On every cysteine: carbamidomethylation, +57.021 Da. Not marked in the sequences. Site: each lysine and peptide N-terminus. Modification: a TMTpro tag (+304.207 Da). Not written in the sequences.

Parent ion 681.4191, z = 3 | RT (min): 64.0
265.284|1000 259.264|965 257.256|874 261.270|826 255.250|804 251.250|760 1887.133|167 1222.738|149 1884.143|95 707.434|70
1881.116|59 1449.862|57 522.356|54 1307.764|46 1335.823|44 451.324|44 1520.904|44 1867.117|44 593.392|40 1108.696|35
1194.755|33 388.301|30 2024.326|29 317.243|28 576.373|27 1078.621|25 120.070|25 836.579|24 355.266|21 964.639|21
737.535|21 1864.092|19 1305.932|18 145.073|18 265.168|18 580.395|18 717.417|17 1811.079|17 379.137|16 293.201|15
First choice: KVQSGNINAAK [90%]
Molecular formula: C71[13C]21H159N19[15N]6O25
Precursor mass error: -5.4 ppm
Intensity explained: 10%
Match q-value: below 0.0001
Annotation: 1222.74 -> b6 | 707.43 -> y4 | 1449.86 -> b8 | 522.36 -> y2 | 1335.82 -> b7 | 451.32 -> y1 | 1520.90 -> b9 | 593.39 -> y3 | 1108.70 -> b5 | 576.37 -> y3-NH3 | 1078.62 -> y8 | 836.58 -> b2 | 964.64 -> b3

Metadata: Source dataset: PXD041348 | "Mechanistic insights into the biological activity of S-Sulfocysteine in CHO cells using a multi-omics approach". The origin of the sample is Cricetulus griseus. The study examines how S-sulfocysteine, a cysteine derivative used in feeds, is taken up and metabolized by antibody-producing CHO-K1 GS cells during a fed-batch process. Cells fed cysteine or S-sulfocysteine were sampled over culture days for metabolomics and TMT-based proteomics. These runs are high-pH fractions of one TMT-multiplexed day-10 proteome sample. The sample: run type: fraction series; strain: CHO-K1 GS; material: cells; extract: tryptic peptides, high pH reversed-phase fraction; fraction: fraction 4. Digestion was done with trypsin. For these measurements the instrument was timsTOF Pro.